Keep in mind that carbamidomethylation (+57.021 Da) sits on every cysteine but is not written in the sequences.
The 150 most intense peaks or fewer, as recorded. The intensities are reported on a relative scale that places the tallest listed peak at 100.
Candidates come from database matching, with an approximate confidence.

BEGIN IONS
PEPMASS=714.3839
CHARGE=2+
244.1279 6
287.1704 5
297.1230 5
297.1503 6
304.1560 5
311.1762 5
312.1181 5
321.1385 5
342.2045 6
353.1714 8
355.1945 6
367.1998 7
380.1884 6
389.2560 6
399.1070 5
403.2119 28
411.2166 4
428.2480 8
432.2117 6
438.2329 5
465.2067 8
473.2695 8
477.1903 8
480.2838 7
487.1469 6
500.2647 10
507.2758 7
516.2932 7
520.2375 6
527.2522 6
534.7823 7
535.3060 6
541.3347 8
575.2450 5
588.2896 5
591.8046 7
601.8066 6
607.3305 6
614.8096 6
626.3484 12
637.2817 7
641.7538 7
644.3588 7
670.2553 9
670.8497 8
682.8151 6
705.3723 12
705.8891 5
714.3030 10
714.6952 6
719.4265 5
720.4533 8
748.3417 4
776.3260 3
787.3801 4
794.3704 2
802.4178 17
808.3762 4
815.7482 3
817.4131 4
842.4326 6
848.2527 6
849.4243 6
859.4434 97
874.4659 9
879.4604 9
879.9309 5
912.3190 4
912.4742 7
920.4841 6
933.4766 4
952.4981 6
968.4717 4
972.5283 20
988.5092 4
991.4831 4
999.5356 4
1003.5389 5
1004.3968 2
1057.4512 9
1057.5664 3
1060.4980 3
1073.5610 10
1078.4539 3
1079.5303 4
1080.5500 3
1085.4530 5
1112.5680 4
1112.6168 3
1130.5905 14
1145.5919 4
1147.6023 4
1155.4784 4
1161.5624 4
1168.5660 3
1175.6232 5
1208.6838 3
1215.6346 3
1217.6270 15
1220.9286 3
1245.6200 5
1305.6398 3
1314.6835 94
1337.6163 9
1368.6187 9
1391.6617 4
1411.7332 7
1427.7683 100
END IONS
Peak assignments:
- parent, 1427.7683
- y8, 859.4434
- y13, 1314.6835
- y3, 403.2119
- y9, 972.5283
- y7, 802.4178
- y12, 1217.6270
- y11, 1130.5905
- parent-H2O^2, 705.3723
- b7, 626.3484
- y10, 1073.5610
- y5, 644.3588
- y4, 516.2932
- b10, 912.4742
- y8-NH3, 842.4326
- b4, 355.1945
- b5-H2O, 438.2329
- y11-H2O, 1112.5680
Proposed sequence: LPSGTLGSAQLPMR
Match probability: 99%
Next best: none close
Modifications: none
Chemical formula: C61H106N18O19S
Calculated mass: 1426.7602 Da
Precursor mass error: -4.9 ppm
Explained intensity: 48%
Bond coverage: 10 of 13
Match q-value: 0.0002
Protein: Receptor accessory protein 6 (Reep6, D3YTR1)
Location: 416-429
Organism: Mus musculus

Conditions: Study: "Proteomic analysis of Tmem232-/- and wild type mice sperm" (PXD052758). Sample: Mus musculus. For digestion, trypsin was used. Data were collected on timsTOF Pro. Charge deconvolution was applied to those fragments whose charge was readable.